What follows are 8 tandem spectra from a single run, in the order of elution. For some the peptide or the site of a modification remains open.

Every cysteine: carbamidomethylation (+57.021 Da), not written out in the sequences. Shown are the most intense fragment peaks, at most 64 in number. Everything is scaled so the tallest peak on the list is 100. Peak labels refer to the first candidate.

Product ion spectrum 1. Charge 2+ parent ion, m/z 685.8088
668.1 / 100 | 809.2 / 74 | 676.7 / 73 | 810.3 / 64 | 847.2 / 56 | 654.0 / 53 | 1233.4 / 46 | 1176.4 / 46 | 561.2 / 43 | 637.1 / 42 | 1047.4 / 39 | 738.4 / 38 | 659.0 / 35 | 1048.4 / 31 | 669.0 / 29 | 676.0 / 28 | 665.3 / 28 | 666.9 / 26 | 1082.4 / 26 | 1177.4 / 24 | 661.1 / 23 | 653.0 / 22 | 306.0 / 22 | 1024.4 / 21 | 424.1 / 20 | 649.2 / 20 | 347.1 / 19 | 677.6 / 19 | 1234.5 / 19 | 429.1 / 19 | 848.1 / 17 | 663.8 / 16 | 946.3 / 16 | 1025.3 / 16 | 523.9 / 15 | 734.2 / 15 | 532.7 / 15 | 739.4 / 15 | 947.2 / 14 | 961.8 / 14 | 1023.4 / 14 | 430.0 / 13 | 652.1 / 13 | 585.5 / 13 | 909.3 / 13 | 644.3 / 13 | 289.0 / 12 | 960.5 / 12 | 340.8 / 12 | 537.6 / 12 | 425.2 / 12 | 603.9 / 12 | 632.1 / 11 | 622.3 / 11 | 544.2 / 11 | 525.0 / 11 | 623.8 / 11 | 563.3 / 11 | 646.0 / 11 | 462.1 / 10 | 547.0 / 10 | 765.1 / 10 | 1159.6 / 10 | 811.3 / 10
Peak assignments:
  289.0 y2 +NR
  547.0 y4 +Q[Deamidated]E
  661.1 y5 +N
  847.2 y6 +W
  424.1 y6 2+
  960.5 y7 +L
  1047.4 y8 +S
  1176.4 y9 +E
  1233.4 y10 +G
  1082.4 b9
  306.0 b3-H2O
  676.7 prec-H2O 2+
  848.1 y6 M+1
  1048.4 y8 M+1
  1177.4 y9 M+1
  1234.5 y10 M+1
Candidate: HGESLWNQ[Deamidated]ENR (confidence 85%) / another sequence or form (confidence 15%)
Theoretical neutral mass: 1369.6011 Da | Error: +1.4 ppm | Residues the ladder does not order: Q8-E9, N10-R11

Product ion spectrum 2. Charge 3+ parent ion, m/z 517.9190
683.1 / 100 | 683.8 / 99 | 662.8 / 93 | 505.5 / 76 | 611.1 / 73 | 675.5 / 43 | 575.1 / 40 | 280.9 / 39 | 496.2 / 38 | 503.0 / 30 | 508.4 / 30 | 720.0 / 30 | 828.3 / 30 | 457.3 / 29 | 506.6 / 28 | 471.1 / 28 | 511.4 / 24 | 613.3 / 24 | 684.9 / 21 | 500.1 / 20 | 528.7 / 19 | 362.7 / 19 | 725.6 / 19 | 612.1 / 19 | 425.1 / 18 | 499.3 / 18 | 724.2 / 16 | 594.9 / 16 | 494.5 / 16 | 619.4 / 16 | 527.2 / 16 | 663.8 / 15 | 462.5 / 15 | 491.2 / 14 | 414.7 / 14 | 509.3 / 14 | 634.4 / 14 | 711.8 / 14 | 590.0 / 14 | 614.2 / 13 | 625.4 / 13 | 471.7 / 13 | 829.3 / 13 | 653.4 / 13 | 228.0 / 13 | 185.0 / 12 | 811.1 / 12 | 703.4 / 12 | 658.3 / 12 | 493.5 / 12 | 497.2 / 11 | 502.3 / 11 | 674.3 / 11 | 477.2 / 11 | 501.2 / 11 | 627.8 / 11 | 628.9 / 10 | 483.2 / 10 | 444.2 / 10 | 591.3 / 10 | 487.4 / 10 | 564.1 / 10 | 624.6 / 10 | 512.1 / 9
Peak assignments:
  425.1 y3 +MM[Oxidation]K
  496.2 y4 +A
  611.1 y5 +D
  724.2 y6 +L
  362.7 y6 2+
  613.3 y10 2+
  662.8 y11 2+ +V
  720.0 y12 2+ +N
  828.3 b7
  414.7 b7 2+
  471.1 b8 2+ +L
  528.7 b9 2+ +D
  564.1 b10 2+ +A
  703.4 b12 2+ +MM[Oxidation]
  512.1 prec-H2O 3+
  497.2 y4 M+1
  612.1 y5 M+1
  829.3 b7 M+1
Candidate: LNVKN[Deamidated]EELDAMM[Oxidation]K (confidence 50%) / LNVKN[Deamidated]EELDAM[Oxidation]MK (confidence 45%)
Same sequence; the site is what is uncertain.

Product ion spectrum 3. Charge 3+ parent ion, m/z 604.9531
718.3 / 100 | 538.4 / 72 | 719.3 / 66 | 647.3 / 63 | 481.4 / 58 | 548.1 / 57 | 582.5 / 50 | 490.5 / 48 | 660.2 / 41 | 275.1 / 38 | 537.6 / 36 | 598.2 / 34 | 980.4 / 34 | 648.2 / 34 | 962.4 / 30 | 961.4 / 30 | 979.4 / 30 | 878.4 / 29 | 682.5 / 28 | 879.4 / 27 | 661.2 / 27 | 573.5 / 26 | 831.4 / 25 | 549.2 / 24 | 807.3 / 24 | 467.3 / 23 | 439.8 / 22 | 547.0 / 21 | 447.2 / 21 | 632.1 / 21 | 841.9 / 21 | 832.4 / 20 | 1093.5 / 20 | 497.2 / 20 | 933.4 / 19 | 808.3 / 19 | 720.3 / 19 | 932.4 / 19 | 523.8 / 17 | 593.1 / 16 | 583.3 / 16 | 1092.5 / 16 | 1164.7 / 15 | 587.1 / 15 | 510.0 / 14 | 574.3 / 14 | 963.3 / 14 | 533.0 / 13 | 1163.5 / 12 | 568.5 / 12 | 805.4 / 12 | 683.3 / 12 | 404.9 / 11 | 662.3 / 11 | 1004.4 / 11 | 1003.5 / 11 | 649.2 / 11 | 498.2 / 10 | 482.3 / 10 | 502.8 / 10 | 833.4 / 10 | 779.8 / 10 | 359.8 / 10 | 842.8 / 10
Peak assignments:
  718.3 y6
  598.2 y10 2+
  980.4 b8
  962.4 b8-H2O
  490.5 y4 or b8 2+
  548.1 b9 2+ or y9 2+
  963.3 b8-H2O M+1
Candidate: TEKQMTCTDIN[Deamidated]TLTR (confidence 60%) / another sequence or form (confidence 40%)

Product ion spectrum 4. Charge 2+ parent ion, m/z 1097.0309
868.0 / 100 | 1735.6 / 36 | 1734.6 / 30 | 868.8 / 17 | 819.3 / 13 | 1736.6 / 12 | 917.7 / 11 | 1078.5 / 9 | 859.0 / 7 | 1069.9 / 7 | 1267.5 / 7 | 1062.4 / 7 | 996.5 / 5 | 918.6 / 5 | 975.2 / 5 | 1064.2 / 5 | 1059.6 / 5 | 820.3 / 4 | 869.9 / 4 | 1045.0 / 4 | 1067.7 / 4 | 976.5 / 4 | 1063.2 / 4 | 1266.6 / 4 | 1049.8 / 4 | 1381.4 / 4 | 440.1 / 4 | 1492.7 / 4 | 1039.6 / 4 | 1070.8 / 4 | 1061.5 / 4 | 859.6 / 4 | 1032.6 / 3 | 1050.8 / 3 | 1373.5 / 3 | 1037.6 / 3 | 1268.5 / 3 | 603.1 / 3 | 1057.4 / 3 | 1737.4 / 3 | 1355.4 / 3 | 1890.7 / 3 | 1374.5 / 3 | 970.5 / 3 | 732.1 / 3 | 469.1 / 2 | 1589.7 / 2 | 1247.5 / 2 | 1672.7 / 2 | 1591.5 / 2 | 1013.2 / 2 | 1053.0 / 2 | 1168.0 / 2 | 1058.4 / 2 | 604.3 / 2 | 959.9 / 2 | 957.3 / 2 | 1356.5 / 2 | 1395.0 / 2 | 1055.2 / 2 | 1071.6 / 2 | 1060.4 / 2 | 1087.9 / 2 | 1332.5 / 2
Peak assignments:
  603.1 y6
  732.1 y7 +E
  819.3 y8 +S
  1062.4 y11 +SGV
  1266.6 y13 +GF
  1381.4 y14 +N[Deamidated]
  1734.6 y17 +PQQ
  868.0 y17 2+
  917.7 y18 2+ +V
  996.5 y20 2+ +AS
  1053.0 y21 2+ +L
  1373.5 b14
  1589.7 b16 +SE
  957.3 y10-H2O
  1492.7 y15-NH3
  440.1 b5-H2O
  1355.4 b14-H2O
  1672.7 b17-H2O
  820.3 y8 M+1
  1063.2 y11 M+1
  1374.5 b14 M+1
  1735.6 y17 M+1
Candidate: SLASVPQQN[Deamidated]GFSGVSETAGAQR selected as M+1 (confidence 90%)
Theoretical neutral mass: 2191.0505 Da | Residues the ladder does not order: A3-S4, P6-Q8, G10-F11, S12-V14, T17-R22

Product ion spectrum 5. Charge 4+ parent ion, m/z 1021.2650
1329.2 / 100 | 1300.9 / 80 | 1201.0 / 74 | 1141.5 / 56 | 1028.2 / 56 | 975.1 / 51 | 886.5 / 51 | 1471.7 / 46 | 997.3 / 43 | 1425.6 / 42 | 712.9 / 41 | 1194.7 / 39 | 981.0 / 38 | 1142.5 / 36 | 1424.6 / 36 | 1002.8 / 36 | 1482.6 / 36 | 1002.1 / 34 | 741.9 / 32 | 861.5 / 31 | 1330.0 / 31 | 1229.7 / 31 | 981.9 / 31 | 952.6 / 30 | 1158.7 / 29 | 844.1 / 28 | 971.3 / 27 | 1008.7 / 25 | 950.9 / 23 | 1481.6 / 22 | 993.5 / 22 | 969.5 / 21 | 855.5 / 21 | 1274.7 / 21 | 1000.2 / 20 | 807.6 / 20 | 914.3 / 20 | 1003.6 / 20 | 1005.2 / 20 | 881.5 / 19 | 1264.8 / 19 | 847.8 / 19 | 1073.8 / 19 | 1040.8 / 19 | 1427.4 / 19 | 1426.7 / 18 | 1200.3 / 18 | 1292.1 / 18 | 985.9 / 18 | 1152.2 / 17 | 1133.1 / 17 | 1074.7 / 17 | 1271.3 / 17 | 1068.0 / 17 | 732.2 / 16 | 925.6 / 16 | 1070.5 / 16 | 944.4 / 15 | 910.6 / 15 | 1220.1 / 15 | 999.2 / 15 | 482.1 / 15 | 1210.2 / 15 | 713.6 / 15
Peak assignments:
  482.1 y4
  1141.5 y10
  1229.7 y36 3+
  1028.2 b20 2+
  1133.1 b22 2+ +PI
  1300.9 b25 2+ +ATY
  1329.2 b26 2+ +G
  886.5 b26 3+
  1427.4 b28 2+ +PV
  981.0 b29 3+ +S
  925.6 y8-H2O
  1005.2 y19-H2O 2+
  1210.2 b24-H2O 2+
  1424.6 y13 or y28 2+
  1481.6 y30 2+ or y14
  1142.5 y10 M+1
Candidate: EHQEQEPELGGAHAANVASVPIATYGPVSPTVSFQPLPR selected as M+1 (confidence 45%) / another sequence or form (confidence 55%)

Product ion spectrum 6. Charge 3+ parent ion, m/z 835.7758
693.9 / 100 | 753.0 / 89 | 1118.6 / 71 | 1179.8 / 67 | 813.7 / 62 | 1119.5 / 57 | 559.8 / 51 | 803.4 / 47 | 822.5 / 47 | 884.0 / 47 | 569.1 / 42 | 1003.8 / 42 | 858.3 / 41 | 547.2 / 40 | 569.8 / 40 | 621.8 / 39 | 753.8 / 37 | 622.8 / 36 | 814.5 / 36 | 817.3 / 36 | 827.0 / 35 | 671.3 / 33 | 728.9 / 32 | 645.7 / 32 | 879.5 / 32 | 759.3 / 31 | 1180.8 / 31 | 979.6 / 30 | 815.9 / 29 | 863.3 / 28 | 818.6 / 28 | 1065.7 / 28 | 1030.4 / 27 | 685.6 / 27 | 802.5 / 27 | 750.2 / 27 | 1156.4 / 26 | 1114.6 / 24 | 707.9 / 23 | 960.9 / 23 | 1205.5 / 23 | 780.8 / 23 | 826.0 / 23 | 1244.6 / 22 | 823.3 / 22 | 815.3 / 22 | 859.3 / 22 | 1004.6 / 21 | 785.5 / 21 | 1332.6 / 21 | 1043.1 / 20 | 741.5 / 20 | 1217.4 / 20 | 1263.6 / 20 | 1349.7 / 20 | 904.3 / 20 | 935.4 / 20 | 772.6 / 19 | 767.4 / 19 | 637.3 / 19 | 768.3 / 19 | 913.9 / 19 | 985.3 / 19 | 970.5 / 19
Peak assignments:
  547.2 y4
  858.3 y7 +PTI
  1118.6 y9 +PY
  559.8 y9 2+
  1205.5 y10 +S
  1349.7 y12 +SG
  621.8 b12 2+
  693.9 b14 2+ +GS
  979.6 b19 2+
  1030.4 b20 2+ +T
  1179.8 b22 2+ +WI
  863.3 b17-H2O 2+
  913.9 b18-H2O 2+
  970.5 b19-H2O 2+
  859.3 y7 M+1
  1119.5 y9 M+1
Candidate: RGDEIALDATISGSPYPTITWIK selected as M+1 (confidence 40%) / another sequence or form (confidence 60%)

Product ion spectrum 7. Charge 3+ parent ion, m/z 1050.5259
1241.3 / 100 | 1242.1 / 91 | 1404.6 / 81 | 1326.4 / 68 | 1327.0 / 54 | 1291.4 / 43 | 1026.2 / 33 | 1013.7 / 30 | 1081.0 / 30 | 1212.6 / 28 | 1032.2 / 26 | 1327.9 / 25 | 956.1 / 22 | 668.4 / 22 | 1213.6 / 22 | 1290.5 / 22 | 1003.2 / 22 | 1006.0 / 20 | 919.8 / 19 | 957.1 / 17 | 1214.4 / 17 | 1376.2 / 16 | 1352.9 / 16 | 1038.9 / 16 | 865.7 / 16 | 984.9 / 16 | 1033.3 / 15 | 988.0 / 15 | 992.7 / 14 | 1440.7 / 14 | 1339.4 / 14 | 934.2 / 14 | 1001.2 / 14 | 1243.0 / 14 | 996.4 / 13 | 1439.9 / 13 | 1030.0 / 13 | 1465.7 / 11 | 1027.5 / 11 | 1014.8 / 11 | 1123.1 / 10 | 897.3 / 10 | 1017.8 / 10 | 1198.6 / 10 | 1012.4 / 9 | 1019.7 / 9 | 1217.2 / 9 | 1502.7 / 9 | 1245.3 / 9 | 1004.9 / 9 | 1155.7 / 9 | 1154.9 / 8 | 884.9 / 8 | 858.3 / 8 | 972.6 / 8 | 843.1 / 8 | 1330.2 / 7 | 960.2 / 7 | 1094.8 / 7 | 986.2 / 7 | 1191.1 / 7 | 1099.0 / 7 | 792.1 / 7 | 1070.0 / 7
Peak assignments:
  956.1 y18 2+
  1012.4 y19 2+ +L
  1212.6 y22 2+ +DWV
  1241.3 y23 2+ +G
  1326.4 y25 2+ +AV
  1404.6 y27 2+ +GV
  1439.9 y28 2+ +A
  960.2 y28 3+
  668.4 b8
  1465.7 b15
  1004.9 b21 2+
Candidate: AAQAGVAVGDWVLNIDGENAGSLTHIEAQNK selected as M+1 (confidence 60%) / AAQAGVAVGDWVLNIDGENAGSLTHIEAQN[Deamidated]K (confidence 15%) / AAQAGVAVGDWVLNIDGENAGSLTHIEAQ[Deamidated]NK (confidence 10%) / another sequence or form (confidence 15%)

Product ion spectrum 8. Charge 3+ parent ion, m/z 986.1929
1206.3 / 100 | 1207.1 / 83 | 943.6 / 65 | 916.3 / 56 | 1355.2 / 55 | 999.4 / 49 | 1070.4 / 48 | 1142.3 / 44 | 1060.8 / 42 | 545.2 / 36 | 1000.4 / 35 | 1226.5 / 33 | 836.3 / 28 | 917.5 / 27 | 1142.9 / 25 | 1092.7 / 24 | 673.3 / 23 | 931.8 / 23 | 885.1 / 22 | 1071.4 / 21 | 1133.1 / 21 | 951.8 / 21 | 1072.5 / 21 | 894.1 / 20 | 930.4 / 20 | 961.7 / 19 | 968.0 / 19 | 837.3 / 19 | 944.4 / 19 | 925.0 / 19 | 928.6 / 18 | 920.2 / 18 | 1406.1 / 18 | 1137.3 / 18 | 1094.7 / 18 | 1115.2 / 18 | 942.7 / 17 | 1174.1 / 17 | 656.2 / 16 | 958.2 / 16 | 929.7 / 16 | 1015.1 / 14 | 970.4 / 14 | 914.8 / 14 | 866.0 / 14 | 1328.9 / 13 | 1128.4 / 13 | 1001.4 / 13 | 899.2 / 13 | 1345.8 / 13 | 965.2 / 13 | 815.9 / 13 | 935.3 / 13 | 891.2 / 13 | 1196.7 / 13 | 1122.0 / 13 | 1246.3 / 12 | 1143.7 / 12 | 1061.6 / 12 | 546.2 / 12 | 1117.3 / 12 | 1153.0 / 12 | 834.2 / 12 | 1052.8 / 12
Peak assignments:
  545.2 y5
  673.3 y6 +Q
  836.3 y7 +Y
  999.4 y8 +Y
  1070.4 y9 +A
  1226.5 y11 +GV
  920.2 y16 2+
  894.1 b17 2+
  943.6 b18 2+ +V
  1060.8 b20 2+ +AY
  1142.3 b21 2+ +Y
  1206.3 b22 2+ +Q
  1355.2 b25 2+ +PSL
  1133.1 b21-H2O 2+
  1345.8 b25-H2O 2+
  546.2 y5 M+1
  837.3 y7 M+1
  1000.4 y8 M+1
  1071.4 y9 M+1
Candidate: AITETAHPPQAWILVTGVAYYQPSLTK selected as M+1 (confidence 90%)
Theoretical neutral mass: 2954.5542 Da | Residues the ladder does not order: A1-A11, W12-T16, P23-L25, T26-K27

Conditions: Digestion: trypsin. Fragmentation mode: CID. Fragments were measured at unit resolution, so match them within 0.5 m/z.